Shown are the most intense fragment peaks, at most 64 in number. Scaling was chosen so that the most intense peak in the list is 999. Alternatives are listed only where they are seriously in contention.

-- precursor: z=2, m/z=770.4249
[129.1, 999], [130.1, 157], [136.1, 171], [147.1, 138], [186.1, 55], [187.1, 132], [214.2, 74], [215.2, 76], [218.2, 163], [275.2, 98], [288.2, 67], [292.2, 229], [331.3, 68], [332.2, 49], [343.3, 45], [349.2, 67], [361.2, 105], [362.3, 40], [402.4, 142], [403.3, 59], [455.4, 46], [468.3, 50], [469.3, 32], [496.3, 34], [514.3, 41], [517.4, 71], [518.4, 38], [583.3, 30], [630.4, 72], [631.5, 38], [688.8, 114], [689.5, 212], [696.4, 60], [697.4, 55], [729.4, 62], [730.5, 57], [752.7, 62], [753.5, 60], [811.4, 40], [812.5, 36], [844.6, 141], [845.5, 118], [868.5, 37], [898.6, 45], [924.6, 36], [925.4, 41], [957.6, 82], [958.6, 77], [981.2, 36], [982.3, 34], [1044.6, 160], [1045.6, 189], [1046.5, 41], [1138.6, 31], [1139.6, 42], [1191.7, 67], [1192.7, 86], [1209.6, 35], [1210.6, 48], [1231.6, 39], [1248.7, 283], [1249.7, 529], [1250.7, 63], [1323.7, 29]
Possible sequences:
- YKGFSIDVLDALAK (prob. 99%)
PTMs: none
Elemental formula: C72H114N16O21
Precursor error: +0.5 ppm
Share of listed intensity explained: 49%
Bonds covered: 12 of 13
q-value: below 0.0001
Order taken from the database: Y1-K2
Identified fragments:
mz,ion
147.1,y1
218.2,y2
402.4,y4
517.4,y5
630.4,y6
729.4,y7
844.6,y8
957.6,y9
1044.6,y10
1248.7,y12
292.2,b2
349.2,b3
496.3,b4
583.3,b5
696.4,b6
811.4,b7
1138.6,b10
1209.6,b11
129.1,y1-18
1231.6,y12-17
275.2,b2-17
1192.7,b11-17
468.3,a4
631.5,y6 isotope

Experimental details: Sample species: Mus musculus. The study maps proteins that bind the glutamate receptor delta-1 (GluD1) at developing synapses, to explain how it organises inhibitory synapses. GluD1 was immunoprecipitated from synaptic membrane fractions of postnatal day 15 mouse brains in three independent replicates, each compared with a control pull-down using total rabbit IgG. The sample: strain: Swiss; material: brain synaptic membrane fraction; time: postnatal day 15; extract: immunoprecipitation, on-bead tryptic digest. The protease used was trypsin. Tandem mass spectra were obtained on Orbitrap Fusion Lumos by means of HCD fragmentation. MS2 resolution: low (0.5 m/z tolerance).